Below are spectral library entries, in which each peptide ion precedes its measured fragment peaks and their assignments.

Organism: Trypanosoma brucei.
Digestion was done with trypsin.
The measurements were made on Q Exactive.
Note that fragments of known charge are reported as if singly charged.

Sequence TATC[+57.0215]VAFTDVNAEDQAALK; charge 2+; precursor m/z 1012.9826
• 101.071 / 4 "Q immonium"
• 119.082 / 7
• 129.103 / 11 "y1-H2O"
• 133.043 / 12 "C(cam) immonium"
• 136.076 / 9
• 145.098 / 12 "a2"
• 147.113 / 18 "y1"
• 159.092 / 12
• 173.092 / 29 "b2"
• 175.120 / 8
• 228.135 / 5
• 232.112 / 16 "internal C[+57.0215]V-CO"
• 256.130 / 16 "b3-H2O"
• 260.107 / 18 "internal C[+57.0215]V"
• 260.197 / 11 "y2"
• 262.086 / 28 "internal TC[+57.0215]"
• 270.147 / 17
• 273.157 / 7
• 274.139 / 16 "b3"
• 291.166 / 5
• 323.172 / 6
• 325.152 / 17
• 331.144 / 27 "internal C[+57.0215]VA"
• 331.234 / 17 "y3"
• 333.123 / 4 "internal ATC[+57.0215]"
• 341.183 / 16
• 343.163 / 18
• 361.155 / 23 "internal TC[+57.0215]V"
• 388.166 / 8
• 402.270 / 13 "y4"
• 409.244 / 4
• 414.184 / 9
• 416.160 / 25 "b4-H2O"
• 424.220 / 28
• 432.192 / 29 "internal ATC[+57.0215]V"
• 434.171 / 17 "b4"
• 442.230 / 17
• 487.238 / 5
• 495.256 / 5
• 505.245 / 9 "a5"
• 513.306 / 6 "y5-NH3"
• 515.226 / 27 "b5-H2O"
• 522.327 / 11
• 530.331 / 24 "y5"
• 533.239 / 25 "b5"
• 568.251 / 7
• 576.269 / 11
• 586.267 / 32 "b6-H2O"
• 604.273 / 33 "b6"
• 645.360 / 21 "y6"
• 733.334 / 9 "b7-H2O"
• 751.340 / 6 "b7"
• 774.405 / 13 "y7"
• 845.442 / 26 "y8"
• 924.860 / 5
• 959.484 / 58 "y9"
• 1058.547 / 37 "y10"
• 1173.571 / 47 "y11"
• 1233.539 / 5
• 1274.624 / 100 "y12"
• 1421.693 / 79 "y13"
• 1474.711 / 9 "y14-H2O"
• 1492.730 / 98 "y14"
• 1591.776 / 10 "y15"
Confidence in the match: 0.99

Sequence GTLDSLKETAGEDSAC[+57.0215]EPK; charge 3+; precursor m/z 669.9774
• 101.072 / 10
• 102.056 / 25 "E immonium"
• 110.072 / 14
• 113.072 / 14
• 120.081 / 22
• 129.103 / 98 "y1-H2O"
• 130.087 / 13 "y1-NH3"
• 131.082 / 28 "a2"
• 136.076 / 69
• 141.066 / 18 "b2-H2O"
• 147.113 / 33 "y1"
• 159.077 / 35 "b2"
• 169.098 / 11
• 175.119 / 30
• 183.150 / 36
• 187.072 / 24
• 193.098 / 13
• 201.125 / 11
• 211.144 / 14
• 218.151 / 24
• 226.155 / 14 "y2-H2O"
• 228.135 / 12
• 229.118 / 15
• 240.133 / 14
• 244.166 / 77 "y2"
• 254.150 / 22 "b3-H2O"
• 271.140 / 21
• 282.183 / 12
• 301.187 / 15
• 315.167 / 14
• 332.193 / 18
• 338.205 / 21
• 355.199 / 15 "y3-H2O"
• 359.029 / 13
• 361.025 / 15
• 430.232 / 15 "internal KETA"
• 452.249 / 18
• 523.288 / 41
• 533.239 / 23 "y4"
• 535.906 / 12
• 559.297 / 18
• 560.283 / 49
• 574.296 / 11
• 601.756 / 23
• 604.275 / 31 "y5"
• 652.369 / 14
• 659.347 / 22
• 691.310 / 57 "y6"
• 714.383 / 24
• 715.386 / 32
• 785.417 / 26
• 786.423 / 48
• 806.334 / 80 "y7"
• 822.416 / 18
• 856.452 / 36
• 857.457 / 95
• 970.543 / 13
• 992.400 / 54 "y9"
• 1028.550 / 20
• 1029.542 / 11
• 1063.436 / 13 "y10"
• 1067.595 / 100
• 1164.489 / 15 "y11"
• 1736.772 / 31 "y16"
Confidence in the match: 0.99

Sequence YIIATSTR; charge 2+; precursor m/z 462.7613
• 110.072 / 1
• 112.087 / 1 "R-NH3 immonium"
• 120.081 / 4
• 129.103 / 2
• 136.076 / 53 "Y immonium"
• 147.113 / 1
• 157.061 / 2
• 157.134 / 2 "internal IA-CO"
• 158.093 / 3 "y1-NH3"
• 175.072 / 2
• 175.119 / 13 "y1"
• 185.129 / 2 "internal IA"
• 185.165 / 2
• 197.104 / 10
• 199.181 / 2
• 204.138 / 1
• 213.160 / 1
• 214.130 / 5
• 249.160 / 62 "a2"
• 259.141 / 3
• 276.166 / 1 "y2"
• 277.155 / 22 "b2"
• 315.682 / 1 "y6-H2O^2"
• 326.171 / 1
• 346.174 / 2 "y3-NH3"
• 356.722 / 4
• 359.028 / 2
• 363.199 / 3 "y3"
• 377.203 / 1
• 387.271 / 7
• 447.219 / 2 "y4-NH3"
• 502.300 / 3
• 517.273 / 3 "y5-H2O"
• 518.264 / 1
• 535.284 / 41 "y5"
• 539.295 / 9
• 604.342 / 1
• 611.371 / 1
• 615.383 / 1
• 630.357 / 3 "y6-H2O"
• 631.349 / 2 "b6-H2O"
• 648.368 / 100 "y6"
• 652.378 / 5
• 710.435 / 1
• 712.436 / 16
• 723.456 / 2
• 751.446 / 3
• 761.453 / 6 "y7"
• 925.559 / 60
Confidence in the match: 0.99

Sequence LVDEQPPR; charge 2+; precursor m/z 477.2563
• 101.072 / 7 "Q immonium"
• 102.056 / 10 "E immonium"
• 105.066 / 3
• 110.072 / 11
• 112.088 / 3 "R-NH3 immonium"
• 120.081 / 18
• 126.055 / 4
• 129.066 / 3
• 129.103 / 33
• 130.087 / 9
• 136.076 / 13
• 147.113 / 12
• 155.082 / 3
• 171.077 / 3
• 171.113 / 3
• 173.129 / 3
• 175.119 / 17 "y1"
• 181.061 / 2
• 185.165 / 55 "a2"
• 189.087 / 3
• 197.129 / 3
• 199.072 / 3
• 201.123 / 2
• 204.135 / 4
• 213.160 / 10 "b2"
• 215.139 / 2
• 217.082 / 6 "internal DE-CO"
• 242.187 / 2
• 245.077 / 4 "internal DE"
• 265.119 / 3
• 272.173 / 2 "y2"
• 286.152 / 5
• 288.204 / 3
• 328.188 / 3 "b3"
• 352.198 / 11 "y3-NH3"
• 369.225 / 24 "y3"
• 373.137 / 3 "internal DEQ"
• 388.293 / 2
• 410.113 / 2
• 497.285 / 16 "y4"
• 500.283 / 3
• 548.290 / 3
• 606.234 / 3
• 608.317 / 2 "y5-H2O"
• 618.383 / 6
• 626.327 / 20 "y5"
• 660.334 / 4
• 661.367 / 3
• 664.250 / 3
• 692.310 / 3
• 724.321 / 2 "y6-NH3"
• 729.427 / 3
• 741.354 / 100 "y6"
• 789.372 / 3
• 840.421 / 17 "y7"
• 850.348 / 3
• 857.404 / 2
• 875.409 / 2
• 875.415 / 3
• 891.374 / 3
• 909.391 / 7
• 952.495 / 3
• 959.508 / 3
• 975.352 / 2
Confidence in the match: 0.99

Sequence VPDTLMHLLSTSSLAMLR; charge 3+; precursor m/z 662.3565
• 101.072 / 20
• 110.072 / 26 "H immonium"
• 120.081 / 100
• 129.103 / 42
• 130.066 / 23
• 136.076 / 26
• 143.118 / 71
• 147.114 / 19
• 159.092 / 13
• 169.134 / 11 "a2"
• 171.113 / 40
• 173.129 / 18
• 175.120 / 51 "y1"
• 183.149 / 15
• 197.128 / 10 "b2"
• 199.181 / 13
• 201.124 / 20
• 204.135 / 12
• 211.145 / 12
• 213.087 / 11
• 215.140 / 11
• 217.082 / 10
• 233.165 / 13
• 242.151 / 12
• 245.077 / 10
• 249.124 / 29
• 272.173 / 60
• 274.119 / 39
• 277.119 / 74
• 286.141 / 17
• 301.188 / 79
• 302.114 / 18
• 325.187 / 14
• 353.184 / 14
• 359.137 / 15
• 424.188 / 27
• 488.318 / 15
• 489.318 / 19
• 490.276 / 23 "y4"
• 545.282 / 15 "b10-H2O^2"
• 577.336 / 68
• 690.397 / 21 "y6"
• 695.320 / 47
• 719.367 / 11
• 731.409 / 28
• 777.425 / 22 "y7"
• 787.473 / 56
• 788.488 / 17
• 794.387 / 27 "b7"
• 808.402 / 31
• 808.411 / 12
• 812.429 / 15
• 866.439 / 58
• 878.469 / 19 "y8"
• 965.507 / 41 "y9"
• 966.498 / 15
• 979.519 / 43
• 1020.558 / 14 "b9"
• 1078.597 / 32 "y10"
• 1079.585 / 16
• 1092.606 / 35
• 1191.679 / 11 "y11"
• 1241.774 / 10
• 1885.988 / 17 "y17"
Confidence in the match: 0.99